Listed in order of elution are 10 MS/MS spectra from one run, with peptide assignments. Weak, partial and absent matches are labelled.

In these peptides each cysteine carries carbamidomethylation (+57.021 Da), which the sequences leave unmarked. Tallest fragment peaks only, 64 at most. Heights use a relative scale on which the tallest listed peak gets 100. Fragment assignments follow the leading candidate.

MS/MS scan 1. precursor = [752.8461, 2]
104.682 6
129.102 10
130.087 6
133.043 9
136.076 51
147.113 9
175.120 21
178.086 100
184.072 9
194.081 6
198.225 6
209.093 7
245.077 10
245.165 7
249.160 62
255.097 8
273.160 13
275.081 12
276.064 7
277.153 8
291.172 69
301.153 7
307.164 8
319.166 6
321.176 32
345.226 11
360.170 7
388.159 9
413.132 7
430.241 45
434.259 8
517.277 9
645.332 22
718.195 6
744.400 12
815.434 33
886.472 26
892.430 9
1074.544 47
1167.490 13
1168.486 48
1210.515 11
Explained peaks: 175.12 [y1 +R], 345.23 [y3 +GL], 517.28 [y5 +GN(+0.98)], 645.33 [y6 +Q], 744.40 [y7 +V], 815.43 [y8 +A], 886.47 [y9 +A], 1074.54 [y11 +ST], 413.13 [b4-H2O]
Top hit: EGDESTAAVQGN(+0.98)GLR
Match confidence: strong, 95%
Modified residues: deamidation on N12
Mass error: -1.6 ppm
Protein: Na(+)/dicarboxylate cotransporter 3 (Slc13a3, Q91Y63)

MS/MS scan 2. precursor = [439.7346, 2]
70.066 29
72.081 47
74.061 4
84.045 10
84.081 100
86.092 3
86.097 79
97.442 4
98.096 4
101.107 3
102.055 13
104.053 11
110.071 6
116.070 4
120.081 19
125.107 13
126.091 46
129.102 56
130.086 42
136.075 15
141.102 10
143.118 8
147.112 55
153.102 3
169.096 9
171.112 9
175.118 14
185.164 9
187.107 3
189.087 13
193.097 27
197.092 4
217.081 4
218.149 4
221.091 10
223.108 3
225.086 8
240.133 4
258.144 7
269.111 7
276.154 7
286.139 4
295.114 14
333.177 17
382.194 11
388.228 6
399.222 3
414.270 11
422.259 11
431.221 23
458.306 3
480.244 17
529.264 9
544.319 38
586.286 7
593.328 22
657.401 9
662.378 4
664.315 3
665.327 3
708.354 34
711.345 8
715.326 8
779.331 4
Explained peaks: 147.11 [y1 +K], 276.15 [y2 +E], 333.18 [y3 +G], 480.24 [y4 +F], 593.33 [y5 +L], 708.35 [y6 +D], 171.11 [b1 +(+42.01)-K], 286.14 [b2 +D], 399.22 [b3 +L], 129.10 [y1-H2O], 130.09 [y1-NH3], 269.11 [b2-NH3], 382.19 [b3-NH3], 529.26 [b4-NH3], 586.29 [b5-NH3], 715.33 [b6-NH3], 143.12 [a1], 258.14 [a2], 431.22 [prec-NH3^2], 84.05 [imm. E-H2O], 84.08 [imm. K-NH3], 86.10 [imm. L/I], 101.11 [imm. K], 102.06 [imm. E], 120.08 [imm. F]
Top hit: (+42.01)-KDLFGEK
Match confidence: strong, 90%
Modified residues: acetylation on the N-terminus
Mass error: +0.1 ppm
Protein: Guanine nucleotide-binding protein G(o) subunit alpha (Gnao1, P18872)

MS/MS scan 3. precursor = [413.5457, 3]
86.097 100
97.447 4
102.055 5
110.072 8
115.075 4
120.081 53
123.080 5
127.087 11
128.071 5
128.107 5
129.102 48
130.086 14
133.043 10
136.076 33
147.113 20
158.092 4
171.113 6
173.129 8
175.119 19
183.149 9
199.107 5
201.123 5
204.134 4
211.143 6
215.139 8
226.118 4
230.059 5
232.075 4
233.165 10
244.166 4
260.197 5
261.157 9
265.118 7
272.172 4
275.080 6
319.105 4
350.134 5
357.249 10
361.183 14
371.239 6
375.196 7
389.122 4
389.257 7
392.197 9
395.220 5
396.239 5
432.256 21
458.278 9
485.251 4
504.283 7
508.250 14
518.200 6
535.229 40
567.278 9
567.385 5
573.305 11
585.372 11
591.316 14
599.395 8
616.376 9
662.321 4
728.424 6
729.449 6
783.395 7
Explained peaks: 147.11 [y1 +K], 261.16 [y2 +N], 375.20 [y3 +N], 535.23 [y4 +C], 389.26 [b3 +KLF], 504.28 [b4 +D], 591.32 [b5 +S], 129.10 [y1-H2O], 130.09 [y1-NH3], 518.20 [y4-NH3], 371.24 [b3-H2O], 573.31 [b5-H2O], 173.13 [internal SI-CO], 201.12 [internal SI], 275.08 [internal CN], 350.13 [internal FDS], 389.12 [internal CNN], 86.10 [imm. L/I], 120.08 [imm. F], 133.04 [imm. C(cam)]
Top hit: KLFDSICNNK
Match confidence: very strong, 99%
Modified residues: only the fixed ones
Mass error: +2.2 ppm

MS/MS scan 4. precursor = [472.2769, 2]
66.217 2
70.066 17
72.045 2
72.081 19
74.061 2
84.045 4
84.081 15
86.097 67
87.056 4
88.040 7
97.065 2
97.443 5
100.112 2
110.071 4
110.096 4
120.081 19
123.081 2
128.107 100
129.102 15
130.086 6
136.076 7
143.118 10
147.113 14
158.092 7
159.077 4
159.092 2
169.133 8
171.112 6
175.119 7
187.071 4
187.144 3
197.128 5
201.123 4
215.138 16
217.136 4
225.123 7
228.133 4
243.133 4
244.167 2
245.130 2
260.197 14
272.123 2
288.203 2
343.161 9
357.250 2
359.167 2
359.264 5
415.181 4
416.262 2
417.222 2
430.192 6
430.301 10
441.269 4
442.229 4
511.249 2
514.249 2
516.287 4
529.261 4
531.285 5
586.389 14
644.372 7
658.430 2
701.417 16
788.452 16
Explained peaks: 147.11 [y1 +K], 260.20 [y2 +L], 359.26 [y3 +V], 430.30 [y4 +A], 586.39 [y6 +GV], 701.42 [y7 +D], 788.45 [y8 +S], 243.13 [b2 +(+42.01)-LS], 415.18 [b4 +DG], 514.25 [b5 +V], 129.10 [y1-H2O], 130.09 [y1-NH3], 225.12 [b2-H2O], 128.11 [a1], 215.14 [a2], 143.12 [internal VA-CO], 171.11 [internal VA], 228.13 [internal GVA], 272.12 [internal DGV], 343.16 [internal DGVA], 72.08 [imm. V], 84.08 [imm. K-NH3], 86.10 [imm. L/I], 88.04 [imm. D]
Top hit: (+42.01)-LSDGVAVLK
Match confidence: strong, 90%
Modified residues: acetylation on the N-terminus
Mass error: +0.7 ppm
Protein: 60 kDa heat shock protein, mitochondrial (Hspd1, P63038)

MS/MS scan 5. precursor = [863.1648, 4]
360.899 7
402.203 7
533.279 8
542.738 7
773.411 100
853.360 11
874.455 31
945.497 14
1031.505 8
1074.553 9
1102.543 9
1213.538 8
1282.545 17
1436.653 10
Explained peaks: 773.41 [y7], 874.46 [y8 +T], 945.50 [y9 +A], 1213.54 [b13], 533.28 [b6-H2O]
Top hit: AHGALTSDNSGTTLFGKPEPM(+15.99)SSAEATPTASEIR isolated at M+2
Match confidence: weak, 50%
Competing matches: something unlisted (weak, 50%)

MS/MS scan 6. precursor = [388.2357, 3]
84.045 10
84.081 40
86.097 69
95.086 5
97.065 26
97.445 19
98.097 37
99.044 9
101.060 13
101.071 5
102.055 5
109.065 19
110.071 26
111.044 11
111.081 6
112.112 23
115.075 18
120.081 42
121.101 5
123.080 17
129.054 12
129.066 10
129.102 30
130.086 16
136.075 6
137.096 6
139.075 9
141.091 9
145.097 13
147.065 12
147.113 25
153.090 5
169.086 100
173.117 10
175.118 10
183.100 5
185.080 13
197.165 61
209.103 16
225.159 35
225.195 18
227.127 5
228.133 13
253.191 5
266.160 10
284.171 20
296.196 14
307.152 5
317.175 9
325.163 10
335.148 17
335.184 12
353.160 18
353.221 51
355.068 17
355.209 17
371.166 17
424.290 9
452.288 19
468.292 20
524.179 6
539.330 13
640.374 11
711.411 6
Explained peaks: 147.11 [y1 +K], 284.17 [y2 +H], 355.21 [y3 +A], 468.29 [y4 +L], 539.33 [y5 +A], 640.37 [y6 +T], 711.41 [y7 +A], 225.16 [b2 +(+26.02)-VV], 296.20 [b3 +A], 353.22 [b4 +G], 452.29 [b5 +V], 129.10 [y1-H2O], 130.09 [y1-NH3], 266.16 [y2-H2O], 98.10 [a1], 197.17 [a2], 424.29 [a5], 228.13 [internal VAG], 84.08 [imm. K-NH3], 86.10 [imm. L/I], 110.07 [imm. H]
Top hit: (+26.02)-VVAGVATALAHK
Match confidence: strong, 90%
Modified residues: an acetaldehyde adduct on the N-terminus
Mass error: -1.5 ppm

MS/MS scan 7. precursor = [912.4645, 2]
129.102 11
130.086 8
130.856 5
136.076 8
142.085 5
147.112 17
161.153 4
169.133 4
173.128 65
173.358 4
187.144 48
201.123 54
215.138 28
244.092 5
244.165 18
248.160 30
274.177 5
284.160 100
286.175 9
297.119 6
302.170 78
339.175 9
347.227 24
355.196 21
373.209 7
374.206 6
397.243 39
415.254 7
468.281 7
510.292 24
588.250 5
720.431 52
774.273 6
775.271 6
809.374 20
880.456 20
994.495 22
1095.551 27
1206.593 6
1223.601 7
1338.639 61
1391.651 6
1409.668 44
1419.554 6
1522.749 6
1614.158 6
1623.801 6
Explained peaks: 147.11 [y1 +K], 248.16 [y2 +T], 347.23 [y3 +V], 510.29 [y4 +Y], 720.43 [y6 +PL], 880.46 [y7 +C], 994.50 [y8 +N], 1095.55 [y9 +T], 1223.60 [y10 +Q], 1338.64 [y11 +N(+0.98)], 1409.67 [y12 +A], 1522.75 [y13 +I], 1623.80 [y14 +T], 201.12 [b2 +SI], 302.17 [b3 +T], 415.25 [b4 +I], 129.10 [y1-H2O], 130.09 [y1-NH3], 1391.65 [y12-H2O], 284.16 [b3-H2O], 397.24 [b4-H2O], 468.28 [b5-H2O], 173.13 [a2], 274.18 [a3], 187.14 [internal IT-CO], 215.14 [internal IT], 244.09 [internal N(+0.98)Q], 286.18 [internal TIA], 374.21 [internal PLY], 136.08 [imm. Y]
Top hit: SITIAN(+0.98)QTNCPLYVTK
Match confidence: strong, 95%
Modified residues: deamidation on N6
Mass error: +0.5 ppm
Protein: Dihydropyrimidinase-related protein 2 (Dpysl2, O08553)

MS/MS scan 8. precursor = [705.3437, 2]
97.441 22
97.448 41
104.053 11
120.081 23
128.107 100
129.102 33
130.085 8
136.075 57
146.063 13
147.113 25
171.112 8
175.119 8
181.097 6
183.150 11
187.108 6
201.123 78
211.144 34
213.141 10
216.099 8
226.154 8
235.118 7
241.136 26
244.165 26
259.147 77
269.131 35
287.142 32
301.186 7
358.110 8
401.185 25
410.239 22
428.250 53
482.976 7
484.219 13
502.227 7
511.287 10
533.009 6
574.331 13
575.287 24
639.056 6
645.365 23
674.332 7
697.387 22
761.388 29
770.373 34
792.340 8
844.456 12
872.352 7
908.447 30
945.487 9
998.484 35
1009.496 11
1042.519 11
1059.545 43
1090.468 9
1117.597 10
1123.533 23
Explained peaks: 147.11 [y1 +K], 244.17 [y2 +P], 428.25 [y4 +PS], 575.29 [y5 +M(+15.99)], 761.39 [y7 +SV], 908.45 [y8 +F], 1009.50 [y9 +T], 1123.53 [y10 +N], 287.14 [b2 +(+42.01)-IM], 401.19 [b3 +N], 502.23 [b4 +T], 129.10 [y1-H2O], 130.09 [y1-NH3], 226.15 [y2-H2O], 410.24 [y4-H2O], 511.29 [y5-CH4SO], 697.39 [y7-CH4SO], 844.46 [y8-CH4SO], 1059.55 [y10-CH4SO], 269.13 [b2-H2O], 484.22 [b4-H2O], 128.11 [a1], 259.15 [a2], 187.11 [internal SV], 216.10 [internal NT], 104.05 [imm. M], 120.08 [imm. F]
Top hit: (+42.01)-IMNTFSVM(+15.99)PSPK
Match confidence: strong, 85%
Competing matches: something unlisted (very weak, 15%)
Modified residues: acetylation on the N-terminus and oxidation on M8
Mass error: -0.2 ppm

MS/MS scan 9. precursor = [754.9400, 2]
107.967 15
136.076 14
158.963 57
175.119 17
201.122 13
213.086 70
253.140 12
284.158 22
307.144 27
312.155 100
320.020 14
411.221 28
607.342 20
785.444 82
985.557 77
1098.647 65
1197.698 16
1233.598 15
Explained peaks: 175.12 [y1 +R], 785.44 [y7], 985.56 [y9 +TV], 1098.65 [y10 +I], 1197.70 [y11 +V], 213.09 [b2 +(+26.02)-EG], 312.16 [b3 +V], 411.22 [b4 +V], 607.34 [b6-H2O], 284.16 [a3], 201.12 [internal TV]
Top hit: (+26.02)-EGVVITVPAIISER
Match confidence: weak, 40%
Competing matches: something unlisted (weak, 60%)

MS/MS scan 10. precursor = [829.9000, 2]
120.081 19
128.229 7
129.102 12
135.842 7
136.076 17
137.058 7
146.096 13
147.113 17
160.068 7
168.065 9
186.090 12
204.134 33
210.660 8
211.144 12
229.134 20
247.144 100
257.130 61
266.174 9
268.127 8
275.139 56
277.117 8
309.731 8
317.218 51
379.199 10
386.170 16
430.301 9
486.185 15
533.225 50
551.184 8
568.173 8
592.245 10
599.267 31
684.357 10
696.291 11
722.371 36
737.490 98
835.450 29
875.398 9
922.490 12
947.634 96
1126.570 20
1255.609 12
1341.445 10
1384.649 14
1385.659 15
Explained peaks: 147.11 [y1 +K], 204.13 [y2 +G], 317.22 [y3 +L], 722.37 [y6 +FEE], 835.45 [y7 +L], 1126.57 [y9 +YQ], 1255.61 [y10 +E], 1384.65 [y11 +E], 275.14 [b2 +(+26.02)-FT], 533.23 [b4 +EE], 696.29 [b5 +Y], 129.10 [y1-H2O], 257.13 [b2-H2O], 386.17 [b3-H2O], 146.10 [a1], 247.14 [a2], 277.12 [internal FE], 120.08 [imm. F], 136.08 [imm. Y], 1385.66 [y11 isotope]
Top hit: (+26.02)-FTEEYQLFEELGK
Match confidence: strong, 85%
Competing matches: something unlisted (very weak, 15%)
Modified residues: an acetaldehyde adduct on the N-terminus
Mass error: -1.3 ppm
Protein: Calcium/calmodulin-dependent protein kinase type II subunit alpha (Camk2a, P11798)

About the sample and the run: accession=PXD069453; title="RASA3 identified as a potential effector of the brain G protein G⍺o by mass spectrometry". The sample under study is from Mus musculus. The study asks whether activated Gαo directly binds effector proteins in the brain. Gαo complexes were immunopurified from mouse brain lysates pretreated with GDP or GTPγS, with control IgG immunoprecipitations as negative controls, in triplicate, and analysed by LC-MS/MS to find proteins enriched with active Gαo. Whole brain lysate pretreated with GDP or GTPγS; anti-Gαo or control IgG crosslinked-bead IP; short SDS-PAGE gel plug, in-gel trypsin digestion; nanoACQUITY UPLC C18, Q Exactive Plus DDA HCD. The sample: material: whole brain lysate immunoprecipitate; treatment: anti-Gαo IP, GTPγS; dose: 100 µM nucleotide; extract: gel plug in-gel tryptic digest. The peptides result from digestion with trypsin. For these measurements the instrument was Q Exactive Plus and fragmentation was done by HCD.